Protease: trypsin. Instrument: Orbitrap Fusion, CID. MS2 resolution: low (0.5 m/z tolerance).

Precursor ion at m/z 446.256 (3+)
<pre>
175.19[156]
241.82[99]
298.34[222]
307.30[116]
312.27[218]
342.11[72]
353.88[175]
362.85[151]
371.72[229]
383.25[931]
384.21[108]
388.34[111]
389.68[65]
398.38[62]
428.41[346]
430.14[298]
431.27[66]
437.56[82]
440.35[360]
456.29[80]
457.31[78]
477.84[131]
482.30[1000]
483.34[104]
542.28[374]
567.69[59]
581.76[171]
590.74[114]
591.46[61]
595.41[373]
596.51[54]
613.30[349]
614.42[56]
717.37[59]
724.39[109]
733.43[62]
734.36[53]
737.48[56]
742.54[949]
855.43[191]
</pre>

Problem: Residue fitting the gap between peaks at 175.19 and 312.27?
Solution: The gap is 137.08, which matches histidine (H), residue mass 137.06.

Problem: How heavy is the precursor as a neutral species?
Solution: 1335.746 Da, found by subtracting 1.00728 from the m/z and multiplying the difference by 3.

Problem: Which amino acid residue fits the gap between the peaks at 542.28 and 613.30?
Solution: Difference 71.02, in line with alanine (A) (residue mass 71.04).

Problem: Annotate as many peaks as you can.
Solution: 175.19 (y1) | 312.27 (y2) | 383.25 (y3) | 482.30 (y4) | 241.82 (y4++) | 595.41 (y5) | 724.39 (y6) | 398.38 (y7++) | 388.34 (b2) | 542.28 (b4) | 613.30 (b5) | 307.30 (b5++) | 742.54 (b6) | 371.72 (b6++) | 855.43 (b7) | 428.41 (b7++) | 477.84 (b8++) | 581.76 (b10++) | 353.88 (y6-H2O++) | 298.34 (y5++ or b5-H2O++) | 362.85 (y6++ or b6-H2O++) | 440.35 (prec-H2O+++) | 384.21 (y3 iso1) | 483.34 (y4 iso1) | 596.51 (y5 iso1) | 614.42 (b5 iso1)

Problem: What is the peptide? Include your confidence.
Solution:
1. [TMT6plex]-GTPGAELVAHR - 99%